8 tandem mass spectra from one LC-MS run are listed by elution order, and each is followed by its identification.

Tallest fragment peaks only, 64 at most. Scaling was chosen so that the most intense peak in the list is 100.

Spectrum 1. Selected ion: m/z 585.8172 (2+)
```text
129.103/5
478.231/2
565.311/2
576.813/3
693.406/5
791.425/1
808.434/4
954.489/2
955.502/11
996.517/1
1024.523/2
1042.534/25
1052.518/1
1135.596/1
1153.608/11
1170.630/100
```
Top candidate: KSFDKNLYR
How sure: very high
Calculated mass: 1169.6193 Da
Error: +0.5 ppm
Source protein: DNA replication licensing factor MCM4 (MCM4, P33991)
Annotation:
ion	m/z
y4	565.31
y5	693.41
y6	808.43
y7	955.50
y8	1042.53
b4	478.23
b8	996.52
y8-H2O	1024.52
precursor-H2O 2+	576.81
precursor	1170.63

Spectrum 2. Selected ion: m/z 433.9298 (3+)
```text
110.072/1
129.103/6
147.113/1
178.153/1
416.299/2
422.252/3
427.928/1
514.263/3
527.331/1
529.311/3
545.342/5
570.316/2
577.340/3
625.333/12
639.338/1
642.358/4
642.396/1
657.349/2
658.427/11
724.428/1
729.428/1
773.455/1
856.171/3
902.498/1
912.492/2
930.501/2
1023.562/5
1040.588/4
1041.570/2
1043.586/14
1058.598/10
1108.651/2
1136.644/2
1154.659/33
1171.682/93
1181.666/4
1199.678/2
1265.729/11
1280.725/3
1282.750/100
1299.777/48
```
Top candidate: KLREDLERLK
How sure: very high
Calculated mass: 1298.7670 Da
Error: +0.4 ppm
Source protein: Small ribosomal subunit protein uS13 (RPS18, P62269)
Annotation:
ion	m/z
y1	147.11
y3	416.30
y4	545.34
y5	658.43
y6	773.46
y7	902.50
y8	1058.60
y9	1171.68
b4	527.33
b5	642.36
b8	1040.59
b9 2+	577.34
y1-H2O	129.10
y8-NH3	1041.57
y9-NH3	1154.66
b5-NH3	625.33
b8-NH3	1023.56
b9-NH3	1136.64
precursor-H2O 3+	427.93
precursor	1299.78
internal LRED	514.26

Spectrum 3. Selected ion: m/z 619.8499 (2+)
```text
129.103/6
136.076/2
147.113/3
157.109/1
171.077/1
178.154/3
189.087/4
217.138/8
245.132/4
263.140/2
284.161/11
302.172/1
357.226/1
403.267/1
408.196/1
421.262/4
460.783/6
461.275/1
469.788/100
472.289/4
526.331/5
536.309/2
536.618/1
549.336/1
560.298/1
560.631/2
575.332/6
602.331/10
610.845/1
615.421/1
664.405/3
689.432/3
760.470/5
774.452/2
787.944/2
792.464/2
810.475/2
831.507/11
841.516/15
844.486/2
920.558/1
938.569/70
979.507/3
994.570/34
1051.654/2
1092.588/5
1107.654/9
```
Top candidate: MLYAATRATLK
How sure: very high
Calculated mass: 1237.6853 Da
Error: -0.0 ppm
Source protein: Twinfilin-1 (TWF1, Q12792)
Annotation:
ion	m/z
y1	147.11
y6	689.43
y7	760.47
y8	831.51
y9	994.57
y10	1107.65
b2	245.13
b3	408.20
b9	979.51
b10	1092.59
y1-H2O	129.10
a2	217.14
precursor-H2O 2+	610.85
imm. Y	136.08
Likely interfering peptide: STIPPELVKQK (2+, m/z 620.37): b2 189.09, b3 302.17, y3 403.27, y5 615.42, y7 841.52, y8 938.57, y9 1051.65

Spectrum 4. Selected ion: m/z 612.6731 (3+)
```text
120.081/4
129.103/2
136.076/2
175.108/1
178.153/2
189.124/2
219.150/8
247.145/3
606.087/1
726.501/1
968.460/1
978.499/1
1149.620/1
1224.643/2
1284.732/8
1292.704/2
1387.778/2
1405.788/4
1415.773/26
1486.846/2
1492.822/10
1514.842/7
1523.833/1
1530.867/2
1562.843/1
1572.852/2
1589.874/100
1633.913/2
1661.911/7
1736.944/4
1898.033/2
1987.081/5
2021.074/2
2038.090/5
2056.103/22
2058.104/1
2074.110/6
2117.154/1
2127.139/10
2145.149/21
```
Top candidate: VFPSIVGRPRHQGVMVG
How sure: high
Calculated mass: 1834.9988 Da
Error: -0.7 ppm
Annotation:
ion	m/z
y2	175.11
y12	1292.70
y13	1405.79
y14	1492.82
y15	1589.87
y16	1736.94
b2	247.15
b14	1530.87
b15	1661.91
y15-NH3	1572.85
a2	219.15
a15	1633.91
imm. F	120.08

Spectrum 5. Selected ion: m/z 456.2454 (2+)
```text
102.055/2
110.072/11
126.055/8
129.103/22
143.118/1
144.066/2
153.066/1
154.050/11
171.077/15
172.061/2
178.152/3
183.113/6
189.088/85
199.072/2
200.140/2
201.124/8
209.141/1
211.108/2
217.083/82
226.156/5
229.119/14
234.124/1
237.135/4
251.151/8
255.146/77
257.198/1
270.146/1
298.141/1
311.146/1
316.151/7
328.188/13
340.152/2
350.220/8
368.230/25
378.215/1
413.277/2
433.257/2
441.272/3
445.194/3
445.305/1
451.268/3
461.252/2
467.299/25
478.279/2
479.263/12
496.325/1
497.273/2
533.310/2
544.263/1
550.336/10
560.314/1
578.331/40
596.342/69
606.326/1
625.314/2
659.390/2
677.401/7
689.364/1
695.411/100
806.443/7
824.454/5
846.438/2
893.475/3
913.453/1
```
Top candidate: SEVEVIHV
How sure: very high
Calculated mass: 910.4760 Da
Error: +0.3 ppm
Source protein: Dipeptidyl peptidase 9 (DPP9, Q86TI2)
Annotation:
ion	m/z
y2	255.15
y3	368.23
y4	467.30
y5	596.34
y6	695.41
y7	824.45
b2	217.08
b3	316.15
b4	445.19
b5	544.26
y2-H2O	237.14
y3-H2O	350.22
y5-H2O	578.33
y6-H2O	677.40
y7-H2O	806.44
b2-H2O	199.07
b3-H2O	298.14
a2	189.09
internal EV-CO	201.12
internal EV-H2O	211.11
internal EV	229.12
internal IH	251.15
internal VEV	328.19
internal VEVI	441.27
internal EVIH	479.26
imm. E	102.06
imm. H	110.07

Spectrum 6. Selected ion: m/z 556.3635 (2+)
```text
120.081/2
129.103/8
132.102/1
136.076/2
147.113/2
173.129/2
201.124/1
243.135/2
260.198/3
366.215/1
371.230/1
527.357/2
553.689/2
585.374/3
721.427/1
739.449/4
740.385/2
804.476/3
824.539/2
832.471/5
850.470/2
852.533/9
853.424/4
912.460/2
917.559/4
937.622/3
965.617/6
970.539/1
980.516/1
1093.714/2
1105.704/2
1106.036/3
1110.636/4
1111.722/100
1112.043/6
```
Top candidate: RTTLLPGLLK
How sure: high
Calculated mass: 1110.7125 Da
Error: -0.0 ppm
Source protein: Phenylalanine--tRNA ligase beta subunit (FARSB, Q9NSD9)
Annotation:
ion	m/z
y1	147.11
y2	260.20
y5	527.36
b5	585.37
b7	739.45
b8	852.53
b9	965.62
y1-H2O	129.10
a8	824.54
a9	937.62
precursor	1111.72

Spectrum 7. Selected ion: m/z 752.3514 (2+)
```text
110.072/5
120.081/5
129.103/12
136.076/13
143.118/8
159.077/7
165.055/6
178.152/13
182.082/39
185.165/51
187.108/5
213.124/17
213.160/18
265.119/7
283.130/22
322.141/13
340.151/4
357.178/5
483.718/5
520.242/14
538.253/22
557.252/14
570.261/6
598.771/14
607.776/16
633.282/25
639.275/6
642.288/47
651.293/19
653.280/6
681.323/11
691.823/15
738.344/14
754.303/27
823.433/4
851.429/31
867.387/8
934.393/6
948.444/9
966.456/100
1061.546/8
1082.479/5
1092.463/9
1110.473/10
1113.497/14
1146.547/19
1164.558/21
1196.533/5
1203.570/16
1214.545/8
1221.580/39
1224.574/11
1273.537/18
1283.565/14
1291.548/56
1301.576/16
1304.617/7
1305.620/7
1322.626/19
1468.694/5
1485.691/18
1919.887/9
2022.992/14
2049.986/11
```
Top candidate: VISDEHGIDPTGTY
How sure: very high
Calculated mass: 1502.6889 Da
Error: -0.4 ppm
Annotation:
ion	m/z
y1	182.08
y2	283.13
y3	340.15
y5	538.25
y6	653.28
y12	1291.55
b2	213.16
b6	681.32
b7	738.34
b8	851.43
b9	966.46
b11	1164.56
b12	1221.58
b13	1322.63
y2-H2O	265.12
y3-H2O	322.14
y5-H2O	520.24
y12-H2O	1273.54
b9-H2O	948.44
b11-H2O	1146.55
b12-H2O	1203.57
b13-H2O	1304.62
a2	185.17
a8	823.43
internal TG	159.08
internal PTGT	357.18
imm. H	110.07
imm. Y	136.08
b13-H2O iso1	1305.62

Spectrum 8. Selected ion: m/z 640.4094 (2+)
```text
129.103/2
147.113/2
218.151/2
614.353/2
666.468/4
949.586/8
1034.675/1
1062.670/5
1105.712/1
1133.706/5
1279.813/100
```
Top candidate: AVRLLLPGELAK
How sure: high
Calculated mass: 1278.8024 Da
Error: +1.5 ppm
Annotation:
ion	m/z
y1	147.11
y2	218.15
y6	614.35
b6	666.47
b9	949.59
b10	1062.67
b11	1133.71
y1-H2O	129.10
a10	1034.68
a11	1105.71
precursor	1279.81

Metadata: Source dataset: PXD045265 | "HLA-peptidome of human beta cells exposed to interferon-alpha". The sample analysed here came from Homo sapiens. Immunopeptidomics of the human ECN90 beta-cell line, resting or exposed to interferon-alpha, to see how the cytokine changes the HLA class I peptide repertoire. Only interferon-alpha-treated runs are present in this subset, with biological replicates split into odd and even HPLC fractions. Conditions of this sample: strain: ECN90 beta-cell line; material: pancreatic beta cells; treatment: interferon-alpha; fraction: odd HPLC fractions pool. Was there a digestion step? No, the peptides were measured without protease treatment. The measurements were made on Q Exactive HF.